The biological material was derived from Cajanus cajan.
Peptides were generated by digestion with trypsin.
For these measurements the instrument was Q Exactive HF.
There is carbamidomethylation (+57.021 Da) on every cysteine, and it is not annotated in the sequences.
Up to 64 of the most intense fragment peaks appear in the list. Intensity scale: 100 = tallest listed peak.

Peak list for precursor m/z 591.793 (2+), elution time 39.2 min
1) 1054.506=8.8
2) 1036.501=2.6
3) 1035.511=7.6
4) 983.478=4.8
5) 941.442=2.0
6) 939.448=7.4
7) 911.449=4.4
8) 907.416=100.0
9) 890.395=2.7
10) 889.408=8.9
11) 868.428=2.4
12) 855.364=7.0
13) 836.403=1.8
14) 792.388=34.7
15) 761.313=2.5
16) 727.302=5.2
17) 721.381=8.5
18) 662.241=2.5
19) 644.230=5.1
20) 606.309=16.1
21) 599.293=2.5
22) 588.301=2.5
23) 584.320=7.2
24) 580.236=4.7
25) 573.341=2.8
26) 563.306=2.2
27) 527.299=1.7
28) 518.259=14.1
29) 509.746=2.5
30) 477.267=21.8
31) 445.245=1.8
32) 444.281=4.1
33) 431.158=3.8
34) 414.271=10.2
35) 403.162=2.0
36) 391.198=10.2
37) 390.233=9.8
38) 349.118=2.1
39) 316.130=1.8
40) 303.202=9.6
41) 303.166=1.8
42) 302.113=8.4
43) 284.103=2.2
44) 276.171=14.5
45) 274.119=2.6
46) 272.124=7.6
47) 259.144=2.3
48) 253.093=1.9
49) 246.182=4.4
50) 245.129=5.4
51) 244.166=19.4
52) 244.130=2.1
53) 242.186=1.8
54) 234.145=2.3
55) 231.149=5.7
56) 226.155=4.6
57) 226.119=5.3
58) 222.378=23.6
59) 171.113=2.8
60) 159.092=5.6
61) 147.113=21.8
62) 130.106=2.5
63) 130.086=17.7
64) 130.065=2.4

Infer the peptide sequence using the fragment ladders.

The precursor, m/z 591.793 with charge state 2+, has neutral mass 1181.571 Da.

From the C-terminus, the y series, with water plus one proton (19.018) as its origin:
y1 147.113: +128.095 = K
y2 246.182: +99.069 = V
y3 303.202: +57.020 = G
y4 390.233: +87.031 = S
y5 477.267: +87.034 = S
y6 606.309: +129.042 = E
y7 792.388: +186.079 = W
y8 907.416: +115.028 = D
y9 1035.511: +128.095 = K
Delta mass, final y ion to intact peptide (MH+): 147.07 = F

b ladder as read from the N-terminus, with a proton (1.007) as the base:
b2 276.171: +275.164 = a gap that fits F + K (order open)
b3 391.198: +115.027 = D

The peptide comes out as FKDWESSGVK, calculated mass 1181.572 Da.

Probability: 99%
Assigned peaks: 907.416 = y8; 792.388 = y7; 477.267 = y5; 147.113 = y1; 130.086 = y1-17; 606.309 = y6; 276.171 = b2; 518.259 = y9(2+); 391.198 = b3; 390.233 = y4; 303.202 = y3; 889.408 = y8-18; 302.113 = internal-DW; 1035.511 = y9; 159.092 = immonium W; 246.182 = y2; 431.158 = internal-DWE; 890.395 = y8-17; 274.119 = internal-DW-28; 588.301 = y6-18; 509.746 = y9-17(2+); 259.144 = b2-17; 244.130 = internal-KD; 403.162 = internal-WES; 316.130 = internal-WE
Looks chimeric with: KAFDHGPWPK, 2+, precursor 591.81. Ions: 244.166 = y2; 527.299 = y4; 584.320 = y5; 599.293 = b5; 721.381 = y6; 836.403 = y7; 939.448 = b8; 983.478 = y8; 1036.501 = b9; 1054.506 = y9